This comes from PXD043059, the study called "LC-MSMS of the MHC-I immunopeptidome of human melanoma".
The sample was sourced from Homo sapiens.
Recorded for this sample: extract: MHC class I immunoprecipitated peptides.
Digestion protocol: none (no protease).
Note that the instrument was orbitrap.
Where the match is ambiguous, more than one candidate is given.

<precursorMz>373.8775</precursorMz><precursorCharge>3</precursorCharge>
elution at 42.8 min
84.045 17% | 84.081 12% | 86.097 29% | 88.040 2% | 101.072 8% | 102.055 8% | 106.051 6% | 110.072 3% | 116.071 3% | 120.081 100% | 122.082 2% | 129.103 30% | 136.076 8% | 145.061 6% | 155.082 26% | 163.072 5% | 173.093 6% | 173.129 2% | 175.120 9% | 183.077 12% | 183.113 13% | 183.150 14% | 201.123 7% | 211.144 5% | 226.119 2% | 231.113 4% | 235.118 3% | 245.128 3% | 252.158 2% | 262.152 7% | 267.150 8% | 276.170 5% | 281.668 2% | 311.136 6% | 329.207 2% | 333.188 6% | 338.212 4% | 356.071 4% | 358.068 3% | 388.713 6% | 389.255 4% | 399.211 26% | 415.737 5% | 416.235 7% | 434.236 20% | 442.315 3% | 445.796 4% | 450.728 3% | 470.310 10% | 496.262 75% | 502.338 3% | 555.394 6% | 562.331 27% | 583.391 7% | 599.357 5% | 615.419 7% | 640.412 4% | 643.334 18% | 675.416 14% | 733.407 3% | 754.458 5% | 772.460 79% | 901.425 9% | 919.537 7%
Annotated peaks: 175.120 = y1 | 276.170 = y2 | 333.188 = y3 | 434.236 = y4 | 562.331 = y5 | 281.668 = y5^2 | 675.416 = y6 | 338.212 = y6^2 | 772.460 = y7 | 919.537 = y8 | 329.207 = y6-H2O^2 | 754.458 = y7-H2O | 183.077 = b2-H2O | 102.055 = a1 | 173.093 = a2 | 183.150 = internal-PL-CO | 211.144 = internal-PL | 245.128 = internal-FP | 84.045 = imm(E-H2O) | 84.081 = imm(K-NH3) | 86.097 = imm(L/I) | 120.081 = imm(F)
Best candidate: EAFPLKTGTR
Confidence: 99%
Close rivals: none
Chemical formula: C50H82N14O15 | Mass error: +2.0 ppm | Backbone bonds with an ion: 8 of 9 | Taxon: Homo sapiens | Stretches of unproven order: E1-A2